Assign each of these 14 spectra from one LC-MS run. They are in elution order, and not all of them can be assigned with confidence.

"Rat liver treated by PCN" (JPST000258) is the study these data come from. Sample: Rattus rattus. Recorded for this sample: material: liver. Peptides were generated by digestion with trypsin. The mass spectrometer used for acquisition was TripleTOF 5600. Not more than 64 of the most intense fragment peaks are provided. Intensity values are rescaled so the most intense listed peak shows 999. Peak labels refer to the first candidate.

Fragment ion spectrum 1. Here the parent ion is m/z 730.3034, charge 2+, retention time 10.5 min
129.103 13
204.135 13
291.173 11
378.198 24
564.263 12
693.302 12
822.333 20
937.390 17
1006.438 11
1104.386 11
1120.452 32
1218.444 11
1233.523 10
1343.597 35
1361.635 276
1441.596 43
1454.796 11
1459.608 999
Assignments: 129.103 y1-H2O, 204.135 y2, 378.198 y4, 564.263 y6, 693.302 y7, 822.333 y8, 937.390 y9, 1104.386 y10, 1120.452 y11-H3PO4, 1233.523 y12-H3PO4
Top hit: KLNS[Phospho]DEEGESSGK (good)
Formula: C54H91N16O29P; Error: +3.2 ppm; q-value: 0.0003; Order not shown by the fragments: K1-N3, G8-E9, G12-K13

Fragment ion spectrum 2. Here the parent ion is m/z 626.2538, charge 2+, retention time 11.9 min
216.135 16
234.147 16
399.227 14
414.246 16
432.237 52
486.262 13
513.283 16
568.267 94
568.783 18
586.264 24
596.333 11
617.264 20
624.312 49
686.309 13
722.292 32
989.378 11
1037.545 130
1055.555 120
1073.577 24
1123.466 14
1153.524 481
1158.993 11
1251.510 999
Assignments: 216.135 y2-H2O, 234.147 y2, 399.227 b3, 432.237 y4, 486.262 b4, 722.292 b6-H3PO4, 1251.510 prec
Top hit: REISS[Phospho]S[Phospho]PTSK (fair); alternatively REIS[Phospho]SS[Phospho]PTSK (speculative)
The peaks do not settle the modification site.

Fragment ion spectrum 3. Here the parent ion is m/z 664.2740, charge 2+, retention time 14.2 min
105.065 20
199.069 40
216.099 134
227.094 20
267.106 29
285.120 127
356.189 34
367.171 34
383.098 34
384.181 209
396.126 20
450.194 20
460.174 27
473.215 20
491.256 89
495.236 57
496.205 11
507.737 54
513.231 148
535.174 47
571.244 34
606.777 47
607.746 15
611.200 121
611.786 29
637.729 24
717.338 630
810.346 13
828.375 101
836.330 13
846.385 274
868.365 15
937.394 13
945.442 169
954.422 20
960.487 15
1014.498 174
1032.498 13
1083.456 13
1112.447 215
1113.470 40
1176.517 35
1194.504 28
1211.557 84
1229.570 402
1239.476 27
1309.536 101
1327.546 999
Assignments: 199.069 b2-NH3, 216.099 b2, 285.120 b3-H3PO4, 383.098 b3, 384.181 b4-H3PO4, 507.737 y9-H3PO4²⁺, 513.231 b5-H3PO4, 611.200 b5, 717.338 y6, 828.375 y7-H2O, 846.385 y7, 945.442 y8, 954.422 b9-H3PO4, 1083.456 b10-H3PO4, 1112.447 y9
Top hit: SQS[Phospho]VEPESQEK (firm)
Formula: C50H83N14O26P; Error: -0.5 ppm; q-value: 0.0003; Order not shown by the fragments: S1-Q2, P6-K11

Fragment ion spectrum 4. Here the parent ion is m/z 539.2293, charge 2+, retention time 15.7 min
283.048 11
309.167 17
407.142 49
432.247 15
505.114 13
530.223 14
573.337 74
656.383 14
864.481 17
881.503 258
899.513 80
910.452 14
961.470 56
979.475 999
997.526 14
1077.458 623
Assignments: 407.142 b3-H3PO4, 505.114 b3, 530.223 prec-H2O²⁺, 573.337 y5, 656.383 y6-H3PO4, 910.452 y7
Top hit: S[Phospho]RT[Phospho]PLTSR (good)
Formula: C37H70N14O19P2; Error: +2.2 ppm; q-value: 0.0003; Order not shown by the fragments: R2-T3, P4-R8

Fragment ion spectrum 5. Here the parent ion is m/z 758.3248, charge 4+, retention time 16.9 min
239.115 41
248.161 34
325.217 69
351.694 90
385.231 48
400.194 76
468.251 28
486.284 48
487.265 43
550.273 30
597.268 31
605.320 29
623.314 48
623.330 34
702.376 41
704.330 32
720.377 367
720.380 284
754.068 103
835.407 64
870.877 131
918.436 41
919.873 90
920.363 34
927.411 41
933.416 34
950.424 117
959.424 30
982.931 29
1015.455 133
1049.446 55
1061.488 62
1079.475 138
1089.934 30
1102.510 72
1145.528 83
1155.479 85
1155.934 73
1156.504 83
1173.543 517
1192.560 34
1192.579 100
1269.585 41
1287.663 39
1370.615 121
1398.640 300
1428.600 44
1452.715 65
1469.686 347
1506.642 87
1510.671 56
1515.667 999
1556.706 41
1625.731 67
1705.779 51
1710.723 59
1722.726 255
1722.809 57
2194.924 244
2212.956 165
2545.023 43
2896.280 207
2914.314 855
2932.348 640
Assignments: 239.115 internal HT, 248.161 y2, 400.194 b3, 468.251 y4-H2O, 605.320 y5-H2O, 623.330 y5, 702.376 y6-H2O, 720.380 y6, 754.068 prec-NH3⁴⁺, 835.407 y7, 870.877 b17-H3PO4²⁺, 919.873 b17²⁺, 933.416 y8-NH3, 950.424 y8, 959.424 y18-H3PO4²⁺, 1015.455 b9, 1079.475 y9, 1089.934 b20-NH3²⁺, 1156.504 b11-NH3, 1192.560 y10, 1398.640 b13, 1428.600 y26-H2O²⁺, 1469.686 b14, 1556.706 b15, 1625.731 b16-H3PO4, 2212.956 b21-H3PO4, 2545.023 b23
Top hit: RQDASERGDSAPQASS[Phospho]DLEDDPHTHTK (fair); alternatively RQDASERGDSAPQAS[Phospho]SDLEDDPHTHTK (speculative)
The peaks do not settle the modification site.

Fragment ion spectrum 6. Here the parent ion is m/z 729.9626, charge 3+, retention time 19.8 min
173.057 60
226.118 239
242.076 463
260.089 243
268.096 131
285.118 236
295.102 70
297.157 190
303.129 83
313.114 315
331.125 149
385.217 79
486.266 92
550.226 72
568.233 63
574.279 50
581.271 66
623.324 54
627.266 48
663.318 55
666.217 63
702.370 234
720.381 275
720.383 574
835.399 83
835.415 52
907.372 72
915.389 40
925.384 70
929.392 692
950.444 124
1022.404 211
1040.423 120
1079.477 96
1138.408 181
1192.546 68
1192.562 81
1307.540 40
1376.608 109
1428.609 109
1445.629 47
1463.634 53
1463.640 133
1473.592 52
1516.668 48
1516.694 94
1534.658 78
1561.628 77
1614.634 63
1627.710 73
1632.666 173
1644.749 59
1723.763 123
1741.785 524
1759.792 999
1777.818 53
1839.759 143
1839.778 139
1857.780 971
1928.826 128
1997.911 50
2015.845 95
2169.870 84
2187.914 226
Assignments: 173.057 b2, 226.118 internal PQ, 242.076 b3-H2O, 260.089 b3, 297.157 internal APQ, 303.129 a4, 313.114 b4-H2O, 331.125 b4, 385.217 y3, 486.266 y4, 574.279 internal PHTHT, 623.324 y5, 627.266 b7, 666.217 internal PQASS[Phospho]D, 702.370 y6-H2O, 720.381 y6, 835.399 y7, 929.392 y16²⁺, 950.444 y8, 1079.477 y9, 1192.562 y10, 1376.608 y12-H3PO4, 1463.640 y13-H3PO4, 1534.658 y14-H3PO4, 1561.628 y13, 1614.634 y14-H2O, 1632.666 y14, 1759.792 y16-H3PO4, 1839.759 y16-H2O, 1857.780 y16, 1928.826 y17, 2015.845 y18
Top hit: GDSAPQASS[Phospho]DLEDDPHTHTK (fair); alternatively GDSAPQAS[Phospho]SDLEDDPHTHTK (speculative)
The peaks do not settle the modification site.

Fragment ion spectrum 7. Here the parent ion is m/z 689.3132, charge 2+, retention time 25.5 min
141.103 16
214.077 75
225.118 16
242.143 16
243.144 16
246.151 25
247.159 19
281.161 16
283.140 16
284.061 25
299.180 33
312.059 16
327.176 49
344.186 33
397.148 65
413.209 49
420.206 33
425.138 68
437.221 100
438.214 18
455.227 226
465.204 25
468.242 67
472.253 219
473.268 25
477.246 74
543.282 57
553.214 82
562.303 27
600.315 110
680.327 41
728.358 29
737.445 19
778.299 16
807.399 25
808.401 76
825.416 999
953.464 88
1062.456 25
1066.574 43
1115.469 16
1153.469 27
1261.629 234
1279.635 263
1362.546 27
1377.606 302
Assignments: 214.077 b3-H3PO4, 246.151 y2, 283.140 internal PQG, 284.061 a3, 312.059 b3, 397.148 a4, 413.209 y8²⁺, 425.138 b4, 455.227 b5-H3PO4, 468.242 y9-H2O²⁺, 472.253 y4, 477.246 y9²⁺, 543.282 y5, 562.303 y11²⁺, 600.315 y6, 680.327 b7-H3PO4, 728.358 y7, 778.299 b7, 807.399 y8-H2O, 808.401 b9-H3PO4, 825.416 y8, 953.464 y9, 1066.574 y10, 1377.606 prec
Top hit: S[Phospho]SGLQPQGAPEAR (fair); alternatively SS[Phospho]GLQPQGAPEAR (speculative)
The peaks do not settle the modification site.

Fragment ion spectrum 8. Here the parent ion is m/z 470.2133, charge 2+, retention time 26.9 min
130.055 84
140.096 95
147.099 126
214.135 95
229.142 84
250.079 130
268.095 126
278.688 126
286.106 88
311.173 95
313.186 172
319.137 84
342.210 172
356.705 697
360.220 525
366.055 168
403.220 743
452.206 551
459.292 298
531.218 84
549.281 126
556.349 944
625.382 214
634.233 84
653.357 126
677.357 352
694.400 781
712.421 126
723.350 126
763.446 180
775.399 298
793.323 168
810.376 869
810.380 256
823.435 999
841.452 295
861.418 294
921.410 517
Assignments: 286.106 b3-H3PO4, 311.173 internal PVN, 313.186 y6-H3PO4²⁺, 356.705 y7-H3PO4²⁺, 360.220 y3, 459.292 y4, 556.349 y5, 723.350 y6, 793.323 b7, 810.376 y7
Top hit: [Acetyl]-SSS[Phospho]PVNVK (firm)
Formula: C36H63N10O17P; Error: +1.1 ppm; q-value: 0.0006; Order not shown by the fragments: N6-V7

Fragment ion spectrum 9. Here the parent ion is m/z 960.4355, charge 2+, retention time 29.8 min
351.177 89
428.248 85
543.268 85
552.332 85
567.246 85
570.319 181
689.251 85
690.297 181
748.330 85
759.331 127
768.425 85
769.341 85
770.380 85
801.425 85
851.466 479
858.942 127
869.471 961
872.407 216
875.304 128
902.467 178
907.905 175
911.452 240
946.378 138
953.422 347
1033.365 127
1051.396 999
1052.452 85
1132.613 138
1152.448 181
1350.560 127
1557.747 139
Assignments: 570.319 b6, 689.251 internal PPS[Phospho]PTE, 690.297 y7, 759.331 y8-H3PO4, 768.425 b8, 851.466 b9-H2O, 858.942 b18-H3PO4²⁺, 869.471 b9, 872.407 b17²⁺, 907.905 b18²⁺, 911.452 prec-H3PO4²⁺, 953.422 y10-H3PO4, 1051.396 y10, 1132.613 b12-H3PO4, 1152.448 y11, 1350.560 y13, 1557.747 b15
Top hit: KPASVSPTTPPS[Phospho]PTEGEAS (good)
Formula: C78H127N20O34P; Error: +0.2 ppm; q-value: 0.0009; Order not shown by the fragments: K1-S6, P7-T8, P10-S12, P13-E15, G16-E17

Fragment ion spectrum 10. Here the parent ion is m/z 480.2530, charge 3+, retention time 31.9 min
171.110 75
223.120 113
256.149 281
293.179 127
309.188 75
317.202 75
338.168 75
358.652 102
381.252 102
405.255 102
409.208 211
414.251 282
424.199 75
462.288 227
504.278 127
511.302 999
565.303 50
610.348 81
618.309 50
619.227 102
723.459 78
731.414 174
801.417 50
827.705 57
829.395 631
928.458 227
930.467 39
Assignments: 256.149 y5²⁺, 358.652 b6²⁺, 405.255 internal PPPL, 414.251 y4, 511.302 y5, 723.459 y7, 731.414 b7-H3PO4, 829.395 b7, 928.458 b8
Top hit: KES[Phospho]PPPLVPPAAR (good)
Formula: C62H104N17O20P; Error: -0.7 ppm; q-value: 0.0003; Order not shown by the fragments: K1-P6, P10-R13

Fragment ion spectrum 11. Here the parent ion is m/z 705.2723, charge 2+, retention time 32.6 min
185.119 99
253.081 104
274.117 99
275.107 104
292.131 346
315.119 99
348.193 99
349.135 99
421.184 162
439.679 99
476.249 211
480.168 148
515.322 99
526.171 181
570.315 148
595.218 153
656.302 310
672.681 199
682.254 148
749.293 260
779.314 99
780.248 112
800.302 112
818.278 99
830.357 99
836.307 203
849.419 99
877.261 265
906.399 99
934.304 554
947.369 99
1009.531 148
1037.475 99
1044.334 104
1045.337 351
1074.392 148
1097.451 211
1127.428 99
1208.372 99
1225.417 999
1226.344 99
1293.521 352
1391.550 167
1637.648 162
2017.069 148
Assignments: 292.131 internal YQ, 348.193 b3, 476.249 b4, 595.218 y5-H3PO4, 682.254 y6-H3PO4, 836.307 y8-H3PO4, 877.261 y7, 934.304 y8, 1044.334 y9-H2O, 1045.337 y9-NH3, 1127.428 y10-H3PO4, 1208.372 y10-NH3, 1225.417 y10
Top hit: AIYQGPSS[Phospho]PDKS[Phospho] (good); alternatively AIYQGPS[Phospho]SPDKS[Phospho] (speculative)
The peaks do not settle the modification site.
Formula: C54H86N14O26P2; Error: -0.9 ppm; Order not shown by the fragments: A1-I2, P6-S12

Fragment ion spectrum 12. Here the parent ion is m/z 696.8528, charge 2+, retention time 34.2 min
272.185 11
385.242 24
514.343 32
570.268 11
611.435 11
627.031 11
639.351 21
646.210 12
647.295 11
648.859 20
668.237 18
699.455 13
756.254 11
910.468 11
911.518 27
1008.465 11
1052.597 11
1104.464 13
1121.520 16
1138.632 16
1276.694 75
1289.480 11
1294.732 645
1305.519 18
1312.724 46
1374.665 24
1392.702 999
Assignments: 570.268 b6-H3PO4, 611.435 y5, 668.237 b6, 910.468 b9-H3PO4, 911.518 y8, 1008.465 b9, 1121.520 b10, 1138.632 y11-H3PO4, 1392.702 prec
Top hit: RSAS[Phospho]ADNLILPR (tentative); alternatively RS[Phospho]ASADNLILPR (tentative)
The peaks do not settle the modification site.

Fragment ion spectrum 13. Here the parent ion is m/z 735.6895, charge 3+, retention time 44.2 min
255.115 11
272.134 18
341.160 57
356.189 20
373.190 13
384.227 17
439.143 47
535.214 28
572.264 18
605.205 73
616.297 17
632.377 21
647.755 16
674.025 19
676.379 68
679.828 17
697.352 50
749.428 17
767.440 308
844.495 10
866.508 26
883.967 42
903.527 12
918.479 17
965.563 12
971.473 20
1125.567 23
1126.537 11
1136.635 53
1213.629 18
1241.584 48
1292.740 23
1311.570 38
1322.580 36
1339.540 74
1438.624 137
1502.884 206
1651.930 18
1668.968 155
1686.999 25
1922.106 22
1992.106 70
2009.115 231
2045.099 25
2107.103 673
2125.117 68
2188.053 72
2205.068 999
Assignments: 272.134 b2, 341.160 b3-H3PO4, 356.189 y3-NH3, 384.227 y7²⁺, 535.214 b8²⁺, 605.205 b5-H3PO4, 697.352 y18³⁺, 749.428 y7-H2O, 767.440 y7, 866.508 y8, 883.967 y16²⁺, 918.479 y17-H3PO4²⁺, 965.563 y9, 1136.635 y11, 1241.584 b11-H3PO4, 1292.740 y12, 1339.540 b11, 1438.624 b12, 1502.884 y14, 1668.968 y16-H3PO4
Top hit: DRS[Phospho]PS[Phospho]PLRGNVVPSPLPTR (good)
Formula: C88H151N29O33P2; Error: -1.7 ppm; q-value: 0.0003; Order not shown by the fragments: P4-S5, P6-L7, G9-N10, P13-R19

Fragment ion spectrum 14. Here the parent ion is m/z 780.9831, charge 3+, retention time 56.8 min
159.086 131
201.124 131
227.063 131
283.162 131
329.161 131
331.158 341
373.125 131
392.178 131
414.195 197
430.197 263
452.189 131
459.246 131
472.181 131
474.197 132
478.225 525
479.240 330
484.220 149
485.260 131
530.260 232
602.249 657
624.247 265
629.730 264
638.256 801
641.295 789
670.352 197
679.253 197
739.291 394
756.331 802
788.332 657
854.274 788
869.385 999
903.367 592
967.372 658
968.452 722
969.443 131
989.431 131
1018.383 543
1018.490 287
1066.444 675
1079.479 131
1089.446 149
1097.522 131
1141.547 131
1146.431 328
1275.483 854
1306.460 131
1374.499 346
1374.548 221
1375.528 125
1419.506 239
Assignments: 331.158 y3-H3PO4, 392.178 internal LDY, 430.197 b4, 452.189 b8²⁺, 478.225 y4-H3PO4, 602.249 b6, 629.730 b11-NH3²⁺, 638.256 b11²⁺, 641.295 y5-H3PO4, 756.331 y6-H3PO4, 788.332 b7, 903.367 b8, 967.372 y7, 1018.383 b9, 1066.444 y8, 1097.522 y9-H3PO4, 1146.431 b10, 1275.483 b11, 1374.548 b12
Top hit: GRTDGDWDDQEVLDYFS[Phospho]DK (firm)
Formula: C97H138N25O41P; Error: +2.3 ppm; Order not shown by the fragments: G1-D4, G5-D6, L13-K19